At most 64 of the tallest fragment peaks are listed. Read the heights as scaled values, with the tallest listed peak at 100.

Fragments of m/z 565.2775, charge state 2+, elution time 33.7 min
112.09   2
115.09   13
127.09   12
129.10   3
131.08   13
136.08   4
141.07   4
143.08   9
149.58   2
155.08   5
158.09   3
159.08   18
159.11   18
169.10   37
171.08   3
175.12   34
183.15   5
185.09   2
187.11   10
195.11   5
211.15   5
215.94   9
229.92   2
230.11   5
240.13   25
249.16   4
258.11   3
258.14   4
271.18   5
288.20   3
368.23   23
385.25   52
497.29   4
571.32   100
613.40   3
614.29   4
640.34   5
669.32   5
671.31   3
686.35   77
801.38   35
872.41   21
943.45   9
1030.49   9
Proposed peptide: VSAADN(deam)GEPLR, 0.99
Modified residues: deamidation on N6 | Monoisotopic mass: 1128.5411 Da | Residues whose order the peaks leave open: G7-E8
What each peak is: 112.09 Imm-R-NH3, 115.09 int. AA-CO, 131.08 int. SA-CO, 141.07 int. SA-H2O, 143.08 int. AA, 158.09 y1-NH3, 159.08 int. SA, 159.11 a2, 169.10 b2-H2O, 175.12 y1, 183.15 int. PL-CO, 187.11 b2, 211.15 int. PL, 230.11 int. SAA, 240.13 b3-H2O, 258.14 b3, 271.18 y2-NH3, 288.20 y2, 368.23 y3-NH3, 385.25 y3, 571.32 y5, 669.32 y6-NH3, 686.35 y6, 801.38 y7, 872.41 y8, 943.45 y9, 1030.49 y10

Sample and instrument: Digestion enzyme: trypsin. Acquired on Q Exactive HF.